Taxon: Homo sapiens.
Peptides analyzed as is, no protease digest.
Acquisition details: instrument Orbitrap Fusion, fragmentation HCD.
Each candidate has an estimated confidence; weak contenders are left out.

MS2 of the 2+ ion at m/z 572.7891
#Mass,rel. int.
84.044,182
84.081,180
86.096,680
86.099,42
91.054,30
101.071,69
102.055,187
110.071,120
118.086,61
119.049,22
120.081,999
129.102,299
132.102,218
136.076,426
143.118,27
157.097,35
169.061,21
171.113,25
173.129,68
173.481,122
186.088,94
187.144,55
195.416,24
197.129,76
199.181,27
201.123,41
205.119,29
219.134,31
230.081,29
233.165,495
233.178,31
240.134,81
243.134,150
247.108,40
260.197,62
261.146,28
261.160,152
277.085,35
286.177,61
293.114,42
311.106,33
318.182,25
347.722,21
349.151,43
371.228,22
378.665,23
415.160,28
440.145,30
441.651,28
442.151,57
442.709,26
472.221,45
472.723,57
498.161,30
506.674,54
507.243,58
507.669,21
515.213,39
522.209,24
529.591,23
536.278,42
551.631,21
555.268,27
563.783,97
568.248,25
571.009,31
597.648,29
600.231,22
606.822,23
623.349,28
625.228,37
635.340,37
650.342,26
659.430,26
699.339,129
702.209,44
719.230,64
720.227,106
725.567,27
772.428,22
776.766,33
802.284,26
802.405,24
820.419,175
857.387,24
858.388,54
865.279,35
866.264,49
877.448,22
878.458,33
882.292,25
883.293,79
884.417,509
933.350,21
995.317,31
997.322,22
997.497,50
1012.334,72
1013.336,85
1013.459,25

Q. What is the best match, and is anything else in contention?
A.
* FLGQYM(+15.99)EKL | 0.99

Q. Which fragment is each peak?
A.
ion	m/z
immonium E-H2O	84.044
immonium K-NH3	84.081
immonium L/I	86.096
immonium Q	101.071
immonium E	102.055
immonium F	120.081
y1	132.102
immonium Y	136.076
LG-CO internal	143.118
LG internal	171.113
GQ internal	186.088
a2	233.165
y2	260.197
b2	261.160
M(+15.99)E internal	277.085
YM(+15.99) internal	311.106
b3	318.182
GQY internal	349.151
y3-H2O	371.228
y7^2	442.709
b8^2	507.243
y4	536.278
precursor-H2O^2	563.783
y5-CH4SO	635.340
y5	699.339
y7-CH4SO	820.419
y7	884.417
y8	997.497

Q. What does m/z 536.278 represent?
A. That's y4 at m/z 536.278, in other words the last 4 residues (MEKL), charge 1+.

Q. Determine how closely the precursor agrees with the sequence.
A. A theoretical m/z of 572.7890 puts the error at +0.2 ppm.

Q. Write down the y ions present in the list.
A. y1, y2, y4, y5, y7 and y8.